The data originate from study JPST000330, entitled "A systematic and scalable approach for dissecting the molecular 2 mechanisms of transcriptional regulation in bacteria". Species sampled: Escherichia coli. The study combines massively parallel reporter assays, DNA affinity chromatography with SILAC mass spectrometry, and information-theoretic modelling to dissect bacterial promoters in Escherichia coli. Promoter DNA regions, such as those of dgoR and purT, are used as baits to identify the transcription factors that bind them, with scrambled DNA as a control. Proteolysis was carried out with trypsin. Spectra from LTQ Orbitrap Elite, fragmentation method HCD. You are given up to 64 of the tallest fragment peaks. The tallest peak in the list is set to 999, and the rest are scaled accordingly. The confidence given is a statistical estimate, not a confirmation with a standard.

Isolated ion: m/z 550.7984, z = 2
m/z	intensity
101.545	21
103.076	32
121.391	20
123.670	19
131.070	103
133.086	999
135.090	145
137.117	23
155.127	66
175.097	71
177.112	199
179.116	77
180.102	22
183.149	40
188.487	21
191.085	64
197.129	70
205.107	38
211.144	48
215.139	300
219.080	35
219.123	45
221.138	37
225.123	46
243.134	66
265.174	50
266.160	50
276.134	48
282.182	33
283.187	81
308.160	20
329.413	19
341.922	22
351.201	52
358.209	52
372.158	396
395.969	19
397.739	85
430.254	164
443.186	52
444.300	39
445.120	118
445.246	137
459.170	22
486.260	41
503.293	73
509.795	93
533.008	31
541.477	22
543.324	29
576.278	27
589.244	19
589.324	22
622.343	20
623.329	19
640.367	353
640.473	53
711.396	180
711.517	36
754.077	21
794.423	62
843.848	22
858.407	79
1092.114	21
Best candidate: EIM[Oxidation]APLFQK[Label:13C(6)15N(2)] [high, 99%]
Formula: C44[13C]6H81N9[15N]2O14S; Monoisotopic mass: 1099.5827 Da; Mass error: -0.4 ppm; Intensity explained: 27%; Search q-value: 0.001; Protein match: Ketol-acid reductoisomerase (NADP(+)) (ilvC, P58256); Residues: 294-302; Order taken from the database: E1-I2, M3-P5
Marked peaks: y1-H2O 137.117 | y1 155.127 | a2 215.139 | b2-H2O 225.123 | b2 243.134 | y2-H2O 265.174 | y2-NH3 266.160 | internal APL 282.182 | y2 283.187 | internal PLF 358.209 | b3-H2O 372.158 | y3 430.254 | b4-H2O 443.186 | y4 543.324